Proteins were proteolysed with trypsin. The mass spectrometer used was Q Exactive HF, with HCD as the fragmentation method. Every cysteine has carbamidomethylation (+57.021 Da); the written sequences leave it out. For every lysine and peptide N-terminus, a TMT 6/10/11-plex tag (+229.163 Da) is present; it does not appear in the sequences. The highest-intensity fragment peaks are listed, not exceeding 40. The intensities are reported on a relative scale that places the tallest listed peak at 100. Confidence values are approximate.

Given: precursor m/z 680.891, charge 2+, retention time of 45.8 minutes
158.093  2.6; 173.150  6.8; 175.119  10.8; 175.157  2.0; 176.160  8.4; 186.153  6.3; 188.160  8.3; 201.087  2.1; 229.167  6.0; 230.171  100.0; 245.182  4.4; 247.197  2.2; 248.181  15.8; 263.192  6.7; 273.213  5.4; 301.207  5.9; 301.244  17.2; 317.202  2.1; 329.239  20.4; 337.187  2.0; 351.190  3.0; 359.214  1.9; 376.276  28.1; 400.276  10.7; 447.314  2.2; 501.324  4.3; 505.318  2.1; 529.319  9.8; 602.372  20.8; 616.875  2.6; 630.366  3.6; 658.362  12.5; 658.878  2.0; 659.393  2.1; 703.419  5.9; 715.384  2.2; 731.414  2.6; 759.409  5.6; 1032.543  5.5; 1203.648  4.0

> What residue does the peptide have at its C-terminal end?
K, that is, lysine.

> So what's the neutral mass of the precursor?
1359.767 Da, calculated as (m/z − 1.00728) × 2.

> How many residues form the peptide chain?
Residues: 8.

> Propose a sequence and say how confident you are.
{"VAEETPEK": 0.99}

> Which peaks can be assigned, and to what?
mz,ion
230.171,intact tag
301.244,a1
329.239,b1
376.276,y1
400.276,b2
501.324,a3
505.318,y2
529.319,b3
602.372,y3
630.366,a4
658.362,b4
703.419,y4
731.414,a5
759.409,b5
1032.543,y7

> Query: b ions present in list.
b1, b2, b3, b4 and b5.

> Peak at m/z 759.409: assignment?
The ion b5 gives the peak at m/z 759.409; it corresponds to the first 5 residues (VAEET), charge 1+.

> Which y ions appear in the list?
y1, y2, y3, y4 and y7.

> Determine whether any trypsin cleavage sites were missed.
None.